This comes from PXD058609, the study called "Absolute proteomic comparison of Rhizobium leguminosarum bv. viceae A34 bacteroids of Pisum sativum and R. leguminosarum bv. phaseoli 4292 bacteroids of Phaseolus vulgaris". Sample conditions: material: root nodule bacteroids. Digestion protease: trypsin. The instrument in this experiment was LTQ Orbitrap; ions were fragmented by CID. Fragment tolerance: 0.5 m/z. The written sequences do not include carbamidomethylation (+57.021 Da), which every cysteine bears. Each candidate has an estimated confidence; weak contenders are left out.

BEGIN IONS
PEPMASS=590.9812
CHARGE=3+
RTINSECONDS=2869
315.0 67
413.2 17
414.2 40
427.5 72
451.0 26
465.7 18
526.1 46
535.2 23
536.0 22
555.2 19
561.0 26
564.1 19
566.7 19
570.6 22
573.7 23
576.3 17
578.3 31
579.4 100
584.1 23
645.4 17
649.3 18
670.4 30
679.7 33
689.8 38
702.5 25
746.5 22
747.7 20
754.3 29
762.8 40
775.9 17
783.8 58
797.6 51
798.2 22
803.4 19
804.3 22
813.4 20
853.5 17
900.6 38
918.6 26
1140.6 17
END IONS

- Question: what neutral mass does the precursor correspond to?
  1769.922 Da, from (m/z − 1.00728) × 3.

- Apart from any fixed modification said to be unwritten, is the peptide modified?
  No, none to report.

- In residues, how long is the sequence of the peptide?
  17 residues.

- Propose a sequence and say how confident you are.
  GEKVPENVDTGANLVTK
Confidence: 0.99

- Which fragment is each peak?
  [(315.0, "b3"), (414.2, "b4"), (427.5, "b8++"), (535.2, "b10++"), (564.1, "b11++"), (566.7, "y11++"), (645.4, "y6"), (670.4, "y13-H2O++"), (679.7, "y13++"), (702.5, "y7"), (754.3, "b7"), (762.8, "b15++"), (803.4, "y8"), (813.4, "b16++"), (853.5, "b8"), (918.6, "y9")]

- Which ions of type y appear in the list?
  y6, y7, y8, y9, y11 and y13.